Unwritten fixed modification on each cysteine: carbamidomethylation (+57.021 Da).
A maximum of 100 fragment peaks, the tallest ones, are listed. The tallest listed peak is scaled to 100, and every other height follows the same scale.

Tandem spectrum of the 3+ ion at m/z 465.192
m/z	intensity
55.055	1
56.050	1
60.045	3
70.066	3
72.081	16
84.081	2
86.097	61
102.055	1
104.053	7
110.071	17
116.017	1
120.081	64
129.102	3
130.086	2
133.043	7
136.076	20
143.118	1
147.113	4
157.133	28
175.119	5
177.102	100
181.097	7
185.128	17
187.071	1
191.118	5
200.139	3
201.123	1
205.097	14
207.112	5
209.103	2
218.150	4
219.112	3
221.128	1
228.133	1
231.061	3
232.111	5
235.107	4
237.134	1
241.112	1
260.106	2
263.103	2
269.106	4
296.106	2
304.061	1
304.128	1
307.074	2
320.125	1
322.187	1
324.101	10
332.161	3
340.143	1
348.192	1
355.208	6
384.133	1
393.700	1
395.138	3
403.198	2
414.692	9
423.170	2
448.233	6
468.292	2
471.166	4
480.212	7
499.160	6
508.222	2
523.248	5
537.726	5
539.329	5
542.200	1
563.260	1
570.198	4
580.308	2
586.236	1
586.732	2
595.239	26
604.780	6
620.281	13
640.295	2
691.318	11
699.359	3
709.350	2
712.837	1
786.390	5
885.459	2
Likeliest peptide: GFDDMHAGDCIR
Confidence in the match: 99%
Alternatives: none found
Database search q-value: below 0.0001
Source protein: S-(hydroxymethyl)glutathione dehydrogenase (CNAG_06168, J9W2Q3)
Organism: Cryptococcus neoformans
Observed mass: 1392.554 Da
Order taken from the database: G1-F2, C10-I11
Fragment matches:
mz,ion
86.097,L/I immonium
104.053,M immonium
110.071,H immonium
120.081,F immonium
133.043,C(cam) immonium
175.119,y1
177.102,a2
205.097,b2
209.103,HA internal
231.061,DD internal
235.107,FD-CO internal
241.112,MH-CO internal
263.103,FD internal
269.106,MH internal
320.125,b3
340.143,MHA internal
384.133,DMH internal
414.692,y7++
448.233,y3
480.212,y8++
499.160,DDMH internal
537.726,y9++
563.260,y4
586.236,y10-H2O++
586.732,y10-NH3++
595.239,y10++
620.281,y5
691.318,y6
Apparently also in the isolation window: LAYCVSCAIHAK, charge 3, m/z 464.90; its peaks: y1 147.113, b2 185.128, y2 218.150, b3 348.192, y3 355.208, y4 468.292, b4 508.222, y5 539.329, y6 699.359, y7 786.390, y8 885.459

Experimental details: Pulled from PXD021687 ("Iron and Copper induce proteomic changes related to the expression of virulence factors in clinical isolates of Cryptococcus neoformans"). The biological source of the sample is Cryptococcus neoformans VNI. The study asks how combined iron and copper exposure changes the cytoplasmic proteome of two clinical isolates of Cryptococcus neoformans var. grubii VNI with high and low pathogenicity. Each isolate was grown in minimal medium with or without 50 µM iron plus 500 µM copper, in four biological replicates, and the conditions were compared by label-free quantitative proteomics. For digestion, trypsin was used. Instrument | Q Exactive HF.